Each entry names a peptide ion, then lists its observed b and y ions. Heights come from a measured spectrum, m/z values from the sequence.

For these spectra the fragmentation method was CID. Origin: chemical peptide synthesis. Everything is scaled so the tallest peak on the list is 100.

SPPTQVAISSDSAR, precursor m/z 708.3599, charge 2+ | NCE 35
282.145 2 b(3)
333.188 9 y(3)
383.193 4 b(4)
448.215 7 y(4)
511.251 17 b(5)
517.267 1 y(10)++
535.247 21 y(5)
610.320 48 b(6)
616.318 57 y(12)++
622.279 76 y(6)
664.844 33 y(13)++
681.357 22 b(7)
735.363 42 y(7)
794.441 38 b(8)
806.400 100 y(8)
881.473 8 b(9)
905.469 48 y(9)
968.505 3 b(10)
1033.527 16 y(10)
1083.532 7 b(11)
1134.575 11 y(11)
1231.628 54 y(12)
1241.601 1 b(13)

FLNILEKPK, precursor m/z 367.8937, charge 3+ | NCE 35
244.166 3 y(2)
261.160 12 b(2)
307.697 2 y(5)++
372.261 2 y(3)
375.203 4 b(3)
421.261 100 y(7)++
477.803 74 y(8)++
488.287 13 b(4)
501.303 23 y(4)
614.387 19 y(5)
727.471 1 y(6)

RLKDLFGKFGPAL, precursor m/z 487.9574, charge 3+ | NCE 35
203.139 2 y(2)
257.161 8 b(4)++
270.192 5 b(2)
300.192 26 y(3)
313.703 26 b(5)++
345.203 1 y(7)++
357.213 4 y(4)
387.237 26 b(6)++
398.287 16 b(3)
415.748 4 b(7)++
418.737 20 y(8)++
475.279 7 y(9)++
479.795 8 b(8)++
504.282 7 y(5)
513.314 30 b(4)
553.329 8 b(9)++
581.840 20 b(10)++
596.840 1 y(11)++
626.398 17 b(5)
630.367 12 b(11)++
632.377 9 y(6)
665.885 96 b(12)++
689.398 100 y(7)
773.467 4 b(6)
830.488 2 b(7)
836.466 32 y(8)
949.551 2 y(9)
958.583 1 b(8)

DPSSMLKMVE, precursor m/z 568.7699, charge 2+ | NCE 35
213.087 7 b(2)
247.129 12 y(2)
300.119 7 b(3)
375.698 3 y(6)++
378.169 6 y(3)
380.189 3 b(7)++
387.151 5 b(4)
419.214 2 y(7)++
445.709 9 b(8)++
462.730 10 y(8)++
495.243 89 b(9)++
506.264 22 y(4)
511.256 21 y(9)++
518.192 15 b(5)
619.348 31 y(5)
631.276 25 b(6)
750.389 22 y(6)
759.371 14 b(7)
837.421 18 y(7)
890.411 48 b(8)
924.453 13 y(8)
989.479 100 b(9)

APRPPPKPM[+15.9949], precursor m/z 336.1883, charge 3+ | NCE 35
163.103 2 b(3)++
169.097 2 b(2)
211.629 16 b(4)++
260.156 14 b(5)++
263.106 3 y(2)
293.157 4 y(5)++
308.682 2 b(6)++
325.198 6 b(3)
372.729 1 b(7)++
391.201 4 y(3)
419.734 25 y(7)++
421.256 1 b(8)++
422.251 16 b(4)
468.260 100 y(8)++
488.254 61 y(4)
585.307 3 y(5)

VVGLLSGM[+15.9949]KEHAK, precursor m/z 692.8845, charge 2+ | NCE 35
218.150 3 y(2)
256.166 16 b(3)
355.209 22 y(3)
369.250 14 b(4)
452.221 8 y(8)++
482.334 14 b(5)
484.251 14 y(4)
508.763 11 y(9)++
565.305 11 y(10)++
569.366 3 b(6)
584.313 38 b(11)++
593.816 100 y(11)++
612.346 11 y(5)
619.832 49 b(12)++
626.387 5 b(7)
643.350 24 y(12)++
759.382 5 y(6)
816.403 38 y(7)
901.518 5 b(9)
903.435 84 y(8)
1016.519 51 y(9)
1030.560 19 b(10)
1167.619 14 b(11)
1186.625 16 y(11)
1238.656 5 b(12)

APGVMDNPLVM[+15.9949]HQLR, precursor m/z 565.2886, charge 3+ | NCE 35
226.119 4 b(3)
277.164 3 y(4)++
288.203 7 y(2)
325.187 7 b(4)
350.682 1 y(5)++
400.216 7 y(6)++
416.262 3 y(3)
456.228 9 b(5)
505.284 9 y(8)++
553.320 31 y(4)
619.819 16 y(10)++
639.802 3 b(12)++
685.297 100 b(7)
700.356 7 y(5)
703.831 3 b(13)++
734.874 13 y(12)++
760.373 3 b(14)++
763.384 100 y(13)++
782.350 3 b(8)
799.424 7 y(6)
895.434 3 b(9)
912.508 1 y(7)
994.503 1 b(10)

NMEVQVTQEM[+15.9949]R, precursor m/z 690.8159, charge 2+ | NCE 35
246.091 25 b(2)
322.154 10 y(2)
340.655 2 y(5)++
375.133 46 b(3)
451.197 31 y(3)
454.219 2 y(7)++
474.202 38 b(4)
503.753 2 y(8)++
568.274 11 y(9)++
579.255 45 y(4)
602.260 18 b(5)
633.794 8 y(10)++
680.303 86 y(5)
701.329 28 b(6)
779.372 52 y(6)
802.376 19 b(7)
907.430 100 y(7)
930.435 15 b(8)
1006.499 51 y(8)
1059.478 8 b(9)
1135.541 26 y(9)
1206.513 8 b(10)

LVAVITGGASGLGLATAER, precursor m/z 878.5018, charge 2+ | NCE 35
304.162 4 y(2)
375.199 13 y(3)
383.265 2 b(4)
444.251 1 y(9)++
476.246 45 y(4)
487.767 2 y(10)++
496.349 3 b(5)
523.285 7 y(11)++
547.283 42 y(5)
551.796 3 y(12)++
580.307 4 y(13)++
630.831 7 y(14)++
654.419 15 b(7)
660.367 37 y(6)
687.373 7 y(15)++
711.440 11 b(8)
717.389 100 y(7)
736.907 5 y(16)++
772.426 11 y(17)++
782.477 68 b(9)
821.960 14 y(18)++
830.473 32 y(8)
869.509 79 b(10)
887.495 58 y(9)
926.531 11 b(11)
974.527 48 y(10)
1039.615 66 b(12)
1045.564 23 y(11)
1096.636 27 b(13)
1102.585 45 y(12)
1159.607 3 y(13)
1209.720 37 b(14)
1280.757 41 b(15)
1381.805 12 b(16)
1452.842 3 b(17)
1581.885 10 b(18)

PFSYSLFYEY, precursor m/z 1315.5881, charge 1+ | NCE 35
474.187 2 y(3)
495.224 7 b(4)
582.256 6 b(5)
621.255 1 y(4)
695.340 19 b(6)
734.340 7 y(5)
821.372 6 y(6)
842.408 48 b(7)
984.435 10 y(7)
1005.472 38 b(8)
1071.467 3 y(8)
1134.514 100 b(9)
1218.535 2 y(9)

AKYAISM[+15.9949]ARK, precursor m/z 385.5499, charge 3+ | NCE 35
200.139 7 b(2)
304.663 5 y(5)++
317.682 2 b(6)++
361.205 12 y(6)++
363.203 3 b(3)
374.251 8 y(3)
396.723 8 y(7)++
434.240 2 b(4)
478.255 100 y(8)++
504.768 2 b(9)++
521.286 4 y(4)
542.303 8 y(9)++
547.324 2 b(5)
608.318 5 y(5)
721.403 1 y(6)

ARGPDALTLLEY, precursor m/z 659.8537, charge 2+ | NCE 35
311.124 10 y(2)
424.208 9 y(3)
448.253 11 b(9)++
497.247 5 b(5)
504.795 28 b(10)++
537.292 7 y(4)
568.284 3 b(6)
569.317 100 b(11)++
638.340 10 y(5)
681.368 16 b(7)
751.424 2 y(6)
782.416 11 b(8)
822.461 2 y(7)
895.500 26 b(9)
1008.584 48 b(10)
1091.562 1 y(10)
1137.626 7 b(11)

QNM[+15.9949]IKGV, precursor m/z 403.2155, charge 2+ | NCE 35
175.108 44 y(2)
303.203 100 y(3)
344.676 22 b(6)++
416.287 44 y(4)
563.322 22 y(5)

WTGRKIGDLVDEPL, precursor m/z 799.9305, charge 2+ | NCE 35
229.155 11 y(2)
288.134 4 b(2)
345.156 1 b(3)
358.197 11 y(3)
400.232 2 b(7)++
457.746 3 b(8)++
473.224 6 y(4)
501.257 8 b(4)
514.288 6 b(9)++
549.806 5 y(10)++
563.822 11 b(10)++
572.293 12 y(5)
621.336 56 b(11)++
627.856 8 y(11)++
629.352 24 b(5)
656.367 20 y(12)++
685.377 100 y(6)
706.891 46 y(13)++
734.383 18 b(13)++
742.436 54 b(6)
857.425 5 y(8)
914.484 51 b(8)
970.509 8 y(9)
1027.568 25 b(9)
1098.604 7 y(10)
1126.637 37 b(10)
1241.664 81 b(11)
1254.705 3 y(11)
1311.727 5 y(12)
1370.706 77 b(12)